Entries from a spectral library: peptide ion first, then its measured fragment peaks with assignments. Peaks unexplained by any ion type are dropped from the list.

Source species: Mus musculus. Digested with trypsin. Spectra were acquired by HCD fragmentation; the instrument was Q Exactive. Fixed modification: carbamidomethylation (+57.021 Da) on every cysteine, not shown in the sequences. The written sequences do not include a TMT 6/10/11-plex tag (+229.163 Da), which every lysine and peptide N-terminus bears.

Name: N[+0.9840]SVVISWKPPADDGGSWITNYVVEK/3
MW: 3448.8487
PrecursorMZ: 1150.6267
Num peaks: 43
136.076 31 Imm-Y
159.092 49 Imm-W
187.108 20 internal SV
216.098 17 internal TN
230.170 879 intact tag
266.150 18 internal PPA
284.124 30 internal PAD
286.176 15 internal SVV
345.197 999 b1
376.276 251 y1
379.161 17 internal TNY
381.177 58 internal PPAD
399.151 19 internal PADD
432.230 114 b2
487.308 33 y2-H2O
496.204 43 internal PPADD
503.303 59 a3
505.319 154 y2
531.298 133 b3
602.370 56 a4
604.387 172 y3
612.355 16 b4-H2O
630.366 170 b4
678.406 17 b8-H2O^2+
687.413 180 b8^2+
703.455 91 y4
715.450 17 a5
743.449 71 b5
812.471 37 b6-H2O
830.483 59 b6
866.521 53 y5
877.499 43 b12^2+
935.010 50 b13^2+
980.564 36 y6
1016.563 22 b7
1027.041 19 b16-NH3^2+
1039.025 16 y17^2+
1039.527 40 y17^2+ isotope
1081.610 58 y7
1082.610 58 y7 isotope
1194.697 23 y8
1373.822 45 b8
1581.841 22 y12
Confidence: 0.99

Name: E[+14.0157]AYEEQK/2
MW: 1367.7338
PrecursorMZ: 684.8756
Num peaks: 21
102.056 12 Imm-E
136.076 19 Imm-Y
230.171 999 intact tag
345.234 101 a1
373.229 253 b1
376.276 368 y1
416.271 72 a2
444.267 171 b2
487.308 39 y2-NH3
504.336 119 y2
579.337 29 a3
607.331 93 b3
615.367 29 y3-H2O
633.378 71 y3
736.369 94 b4
762.418 50 y4
837.421 15 a5
865.415 87 b5
925.487 60 y5
993.471 34 b6
996.521 75 y6
Confidence: 0.90

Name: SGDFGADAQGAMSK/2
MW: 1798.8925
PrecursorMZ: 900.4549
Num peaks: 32
120.081 19 Imm-F
230.170 999 intact tag
289.207 58 a1
317.203 144 b1
346.229 24 a2
374.224 79 b2
376.276 279 y1
445.297 29 y2-H2O
463.308 270 y2
489.251 962 b3
594.348 180 y3
636.320 97 b4
665.386 75 y4
675.332 21 b5-H2O
693.341 125 b5
722.410 167 y5
736.388 33 a6
764.376 40 b6
833.436 40 y6-NH3
850.471 24 y6
861.392 21 b7-H2O
879.405 483 b7
891.450 22 parent-H2O^2+
921.506 275 y7
950.443 70 b8
1036.521 26 y8
1078.500 71 b9
1135.518 23 b10
1164.597 25 y10
1206.561 26 b11
1207.562 33 b11 isotope
1311.660 31 y11
Confidence: 0.99

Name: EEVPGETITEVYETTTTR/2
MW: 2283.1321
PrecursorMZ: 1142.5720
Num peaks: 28
112.087 12 Imm-R-NH3
136.076 37 Imm-Y
158.092 14 y1-NH3
175.119 48 y1
230.170 253 intact tag
231.098 13 internal ET
284.124 16 internal PGE
331.218 192 a1
359.213 356 b1
385.172 16 internal PGET
460.261 294 a2
488.256 999 b2
559.330 196 a3
561.298 14 y5-H2O
579.310 93 y5
587.324 293 b3
741.399 33 b5
870.439 42 b6
871.420 28 y7
953.475 16 b7-H2O
970.481 43 y8
971.485 69 b7
1084.568 12 b8
1099.522 14 y9
1200.569 16 y10
1313.671 14 y11
1414.707 31 y12
1697.825 103 y15
Confidence: 0.99